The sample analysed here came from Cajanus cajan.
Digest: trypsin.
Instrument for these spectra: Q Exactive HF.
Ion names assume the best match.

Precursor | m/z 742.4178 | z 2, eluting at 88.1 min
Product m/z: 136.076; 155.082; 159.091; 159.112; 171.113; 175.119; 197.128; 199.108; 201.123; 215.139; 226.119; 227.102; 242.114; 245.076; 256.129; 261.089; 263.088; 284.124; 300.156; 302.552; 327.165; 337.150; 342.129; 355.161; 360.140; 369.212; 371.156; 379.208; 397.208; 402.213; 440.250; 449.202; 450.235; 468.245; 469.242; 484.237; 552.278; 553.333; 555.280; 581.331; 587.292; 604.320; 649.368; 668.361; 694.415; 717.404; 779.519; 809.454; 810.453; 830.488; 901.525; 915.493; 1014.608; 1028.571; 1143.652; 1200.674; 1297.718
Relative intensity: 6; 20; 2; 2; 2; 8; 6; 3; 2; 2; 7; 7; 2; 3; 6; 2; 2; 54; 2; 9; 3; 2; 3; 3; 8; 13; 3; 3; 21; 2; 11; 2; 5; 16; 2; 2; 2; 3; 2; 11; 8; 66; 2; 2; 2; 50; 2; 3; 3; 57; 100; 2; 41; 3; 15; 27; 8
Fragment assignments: 901.525: y8, 604.320: y5, 830.488: y7, 284.124: int(PGE), 717.404: y6, 1014.608: y9, 1200.674: y11, 397.208: int(PGEI), 155.082: int(PG), 468.245: int(PGEIA), 1143.652: y10, 581.331: int(PGEIAI), 175.119: y1, 1297.718: y12, 587.292: y5-NH3, 226.119: int(PQ), 371.156: int(SPGE), 379.208: y3, 649.368: y12²⁺, 159.112: a2, 300.156: int(GEI), 242.114: int(SPG)
Top hit: VSPGEIAILPQGFR - near certain
Mods: none
Monoisotopic mass: 1482.8195 Da
Explained intensity: 80%
Bond coverage: 10 of 13
Residues the ladder does not order: V1-S2, P10-Q11, G12-F13